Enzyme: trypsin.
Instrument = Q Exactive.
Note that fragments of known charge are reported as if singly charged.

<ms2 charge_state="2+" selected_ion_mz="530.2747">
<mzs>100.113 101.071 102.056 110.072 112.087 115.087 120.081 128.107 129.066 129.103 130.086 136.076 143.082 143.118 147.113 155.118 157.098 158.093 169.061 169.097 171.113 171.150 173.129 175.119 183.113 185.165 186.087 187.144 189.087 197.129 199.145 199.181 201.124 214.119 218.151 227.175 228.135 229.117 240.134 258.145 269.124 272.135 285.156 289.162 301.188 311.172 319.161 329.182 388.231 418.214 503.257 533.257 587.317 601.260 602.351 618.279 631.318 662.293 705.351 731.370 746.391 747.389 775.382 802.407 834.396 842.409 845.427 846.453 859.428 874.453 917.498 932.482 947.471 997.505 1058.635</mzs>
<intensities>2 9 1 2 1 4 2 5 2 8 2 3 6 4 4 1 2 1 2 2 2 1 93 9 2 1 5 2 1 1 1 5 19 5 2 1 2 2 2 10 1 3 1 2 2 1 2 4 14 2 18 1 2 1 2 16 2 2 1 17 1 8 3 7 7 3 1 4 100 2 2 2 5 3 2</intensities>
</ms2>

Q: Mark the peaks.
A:
mz,ion
175.119,y(1)
289.162,y(2)
388.231,y(3)
503.257,y(4)
618.279,y(5)
731.370,y(6)
802.407,y(7)
859.428,y(8)
201.124,b(2)
258.145,b(3)
329.182,b(4)
158.093,y(1)-NH3
272.135,y(2)-NH3
601.260,y(5)-NH3
842.409,y(8)-NH3
183.113,b(2)-H2O
240.134,b(3)-H2O
311.172,b(4)-H2O
173.129,a(2)
301.188,a(4)
101.071,int GA-CO
129.066,int GA
129.103,int VG-CO
157.098,int VG
214.119,int VN
228.135,int VGA
229.117,int ID
112.087,imm(R-NH3)

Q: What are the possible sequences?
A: TVGAIDDVNR
Reliability: 99%
Also possible: nothing close